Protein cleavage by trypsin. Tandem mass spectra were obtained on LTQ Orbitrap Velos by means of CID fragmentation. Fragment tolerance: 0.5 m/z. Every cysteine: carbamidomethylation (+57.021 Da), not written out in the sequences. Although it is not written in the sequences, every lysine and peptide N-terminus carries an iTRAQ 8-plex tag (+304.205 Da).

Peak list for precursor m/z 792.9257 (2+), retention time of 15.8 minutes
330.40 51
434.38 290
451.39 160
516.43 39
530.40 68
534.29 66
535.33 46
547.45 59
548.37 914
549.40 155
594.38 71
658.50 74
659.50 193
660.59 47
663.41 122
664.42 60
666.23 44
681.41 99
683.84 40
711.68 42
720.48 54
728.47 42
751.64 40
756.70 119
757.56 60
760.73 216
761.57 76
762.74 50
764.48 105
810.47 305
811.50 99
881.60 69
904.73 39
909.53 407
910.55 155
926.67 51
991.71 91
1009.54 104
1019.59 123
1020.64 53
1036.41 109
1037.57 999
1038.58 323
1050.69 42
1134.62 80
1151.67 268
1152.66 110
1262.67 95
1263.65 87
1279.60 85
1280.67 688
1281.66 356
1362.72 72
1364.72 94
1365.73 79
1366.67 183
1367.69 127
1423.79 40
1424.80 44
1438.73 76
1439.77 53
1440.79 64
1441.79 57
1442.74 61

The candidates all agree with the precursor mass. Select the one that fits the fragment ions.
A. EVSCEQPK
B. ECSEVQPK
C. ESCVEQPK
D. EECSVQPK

B.

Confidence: 99%
Peak labels:
434.38: b1
451.39: y1
530.40: y2-H2O
548.37: y2
549.40: y2 M+1
594.38: b2
658.50: y3-H2O
659.50: y3-NH3
660.59: y3-NH3 M+1
663.41: b3-H2O
664.42: b3-H2O M+1
681.41: b3
810.47: b4
811.50: b4 M+1
881.60: a5
904.73: y5
909.53: b5
910.55: b5 M+1
991.71: y6
1009.54: a6
1019.59: b6-H2O
1037.57: b6
1038.58: b6 M+1
1151.67: y7
1152.66: y7 M+1